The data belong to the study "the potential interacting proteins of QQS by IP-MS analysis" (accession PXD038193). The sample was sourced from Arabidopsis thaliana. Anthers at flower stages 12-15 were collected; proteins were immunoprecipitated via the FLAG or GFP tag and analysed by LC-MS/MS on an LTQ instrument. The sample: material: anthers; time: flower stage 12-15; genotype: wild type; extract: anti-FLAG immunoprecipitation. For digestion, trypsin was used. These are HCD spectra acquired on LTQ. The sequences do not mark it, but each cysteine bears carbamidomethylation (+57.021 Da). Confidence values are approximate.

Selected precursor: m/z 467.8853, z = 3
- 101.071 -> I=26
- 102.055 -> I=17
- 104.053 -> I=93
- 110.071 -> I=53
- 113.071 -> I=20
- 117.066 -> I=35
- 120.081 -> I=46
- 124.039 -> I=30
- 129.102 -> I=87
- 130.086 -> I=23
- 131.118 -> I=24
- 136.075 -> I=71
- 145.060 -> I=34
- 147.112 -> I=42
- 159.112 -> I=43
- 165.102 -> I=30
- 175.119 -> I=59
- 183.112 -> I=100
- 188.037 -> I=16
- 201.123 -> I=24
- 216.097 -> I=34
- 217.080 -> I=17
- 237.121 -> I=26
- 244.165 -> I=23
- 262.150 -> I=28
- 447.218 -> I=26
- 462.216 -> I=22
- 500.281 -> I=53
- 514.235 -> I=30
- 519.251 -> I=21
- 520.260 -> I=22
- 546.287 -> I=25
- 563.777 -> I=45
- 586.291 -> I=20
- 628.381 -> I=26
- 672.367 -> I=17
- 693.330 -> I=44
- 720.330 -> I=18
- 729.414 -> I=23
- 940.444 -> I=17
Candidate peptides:
1. SGMSVQEHVGNEK	0.99
Elemental formula: C56H92N18O22S
Precursor error: -1.0 ppm
Matched intensity: 39%
Cleavages seen: 7 of 12
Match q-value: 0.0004
Observed mass: 1400.634 Da
What each peak is:
| m/z | ion |
|---|---|
| 147.112 | y1+ |
| 447.218 | y4+ |
| 546.287 | y5+ |
| 940.444 | y8+ |
| 520.260 | y9++ |
| 563.777 | y10++ |
| 145.060 | b2+ |
| 129.102 | y1-H2O+ |
| 130.086 | y1-NH3+ |
| 117.066 | a2+ |
| 101.071 | immonium Q |
| 102.055 | immonium E |
| 104.053 | immonium M |
| 110.071 | immonium H |